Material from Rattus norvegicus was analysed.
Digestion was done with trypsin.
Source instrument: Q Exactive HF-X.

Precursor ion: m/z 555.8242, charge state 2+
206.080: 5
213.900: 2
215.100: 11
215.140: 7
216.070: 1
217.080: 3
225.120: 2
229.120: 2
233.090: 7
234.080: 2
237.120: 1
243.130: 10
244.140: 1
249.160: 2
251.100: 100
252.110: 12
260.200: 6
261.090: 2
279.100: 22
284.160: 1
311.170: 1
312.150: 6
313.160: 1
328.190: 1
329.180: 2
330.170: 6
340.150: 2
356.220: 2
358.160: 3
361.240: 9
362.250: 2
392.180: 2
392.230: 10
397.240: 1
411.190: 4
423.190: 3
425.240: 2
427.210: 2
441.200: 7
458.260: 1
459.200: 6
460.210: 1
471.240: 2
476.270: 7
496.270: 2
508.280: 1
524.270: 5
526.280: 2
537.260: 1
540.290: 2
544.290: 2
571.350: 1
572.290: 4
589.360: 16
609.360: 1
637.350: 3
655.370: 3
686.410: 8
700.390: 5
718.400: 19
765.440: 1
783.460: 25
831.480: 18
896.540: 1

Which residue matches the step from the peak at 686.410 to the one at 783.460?
The two peaks differ by 97.050; this matches proline (P), residue mass 97.053.

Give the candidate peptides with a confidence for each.
DVIPPSEILK
Confidence in the match: 0.98
Other possibilities: -

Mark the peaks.
260.200 y2, 589.360 y5, 686.410 y6, 783.460 y7, 392.230 y7^2+, 896.540 y8, 215.100 b2, 328.190 b3, 425.240 b4, 571.350 y5-18, 765.440 y7-18, 356.220 int(EIL), 411.190 int(PPSE), 524.270 int(PPSEI)

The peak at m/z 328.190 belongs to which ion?
m/z 328.190: b3, the first 3 residues (DVI), charge 1+.

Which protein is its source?
Mitochondrial proton/calcium exchanger protein (Letm1, Q5XIN6), residues 516 to 525.

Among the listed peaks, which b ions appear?
b2, b3 and b4.